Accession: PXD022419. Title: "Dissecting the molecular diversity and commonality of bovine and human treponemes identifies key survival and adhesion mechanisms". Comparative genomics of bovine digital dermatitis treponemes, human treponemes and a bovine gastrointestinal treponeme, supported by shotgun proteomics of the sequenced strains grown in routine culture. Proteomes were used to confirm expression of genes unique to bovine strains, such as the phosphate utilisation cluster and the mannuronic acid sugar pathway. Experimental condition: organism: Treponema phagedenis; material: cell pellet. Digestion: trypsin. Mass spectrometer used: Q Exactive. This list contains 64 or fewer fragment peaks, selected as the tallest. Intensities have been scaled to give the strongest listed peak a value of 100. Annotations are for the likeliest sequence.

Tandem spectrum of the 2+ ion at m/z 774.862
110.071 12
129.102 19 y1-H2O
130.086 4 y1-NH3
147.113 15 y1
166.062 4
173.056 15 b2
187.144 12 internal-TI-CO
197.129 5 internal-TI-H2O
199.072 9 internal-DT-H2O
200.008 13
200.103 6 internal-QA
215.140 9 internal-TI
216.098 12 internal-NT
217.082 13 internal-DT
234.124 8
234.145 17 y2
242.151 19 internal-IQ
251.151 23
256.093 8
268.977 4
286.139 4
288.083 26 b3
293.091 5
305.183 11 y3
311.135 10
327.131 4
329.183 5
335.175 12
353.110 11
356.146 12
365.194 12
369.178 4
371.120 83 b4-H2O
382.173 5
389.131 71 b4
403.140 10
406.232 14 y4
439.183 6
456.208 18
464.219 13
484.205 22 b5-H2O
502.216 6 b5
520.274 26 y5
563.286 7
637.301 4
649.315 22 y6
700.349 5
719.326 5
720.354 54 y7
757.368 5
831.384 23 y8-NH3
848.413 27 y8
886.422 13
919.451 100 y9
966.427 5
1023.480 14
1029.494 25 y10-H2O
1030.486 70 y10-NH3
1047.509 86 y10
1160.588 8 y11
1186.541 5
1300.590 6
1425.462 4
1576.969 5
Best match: DGDTIQAQAENTASK
Assignment confidence: 0.99
Modified residues: none
Elemental formula: C61H101N19O28
Theoretical neutral mass: 1547.7063 Da
Bonds covered: 13 of 14